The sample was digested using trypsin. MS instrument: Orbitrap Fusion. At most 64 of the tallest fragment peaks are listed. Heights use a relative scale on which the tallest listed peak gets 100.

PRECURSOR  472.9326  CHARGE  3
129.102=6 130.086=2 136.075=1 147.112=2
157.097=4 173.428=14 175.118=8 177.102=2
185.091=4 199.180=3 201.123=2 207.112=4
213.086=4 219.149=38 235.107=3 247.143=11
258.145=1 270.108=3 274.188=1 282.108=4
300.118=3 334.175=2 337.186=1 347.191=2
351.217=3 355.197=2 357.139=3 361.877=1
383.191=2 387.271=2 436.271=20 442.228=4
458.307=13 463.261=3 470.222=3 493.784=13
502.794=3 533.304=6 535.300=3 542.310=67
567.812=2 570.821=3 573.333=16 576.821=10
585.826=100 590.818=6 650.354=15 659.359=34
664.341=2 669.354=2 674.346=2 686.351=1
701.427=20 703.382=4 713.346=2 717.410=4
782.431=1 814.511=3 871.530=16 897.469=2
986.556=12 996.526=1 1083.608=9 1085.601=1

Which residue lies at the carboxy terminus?
It is arginine (R).

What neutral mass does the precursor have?
Subtract 1.00728 from the m/z and multiply the result by 3: 1415.776 Da.

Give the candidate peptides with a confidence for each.
VFSPDGLKDALVR
Confidence: 0.99
Runners-up: none

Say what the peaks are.
585.826	y11++
542.310	y10++
219.149	a2
659.359	y12++
701.427	y6
436.271	y8++
871.530	y8
573.333	y5
650.354	y12-H2O++
493.784	y9++
458.307	y4
986.556	y9
247.143	b2
576.821	y11-H2O++
1083.608	y10
175.118	y1
533.304	y10-H2O++
207.112	FS-CO internal
213.086	PD internal
185.091	SP internal
282.108	SPD-H2O internal
157.097	SP-CO internal
814.511	y7
235.107	FS internal
300.118	SPD internal
357.139	SPDG internal
270.108	PDG internal
351.217	y6++
387.271	y3
334.175	b3
383.191	PDGL internal
361.877	y10+++
274.188	y2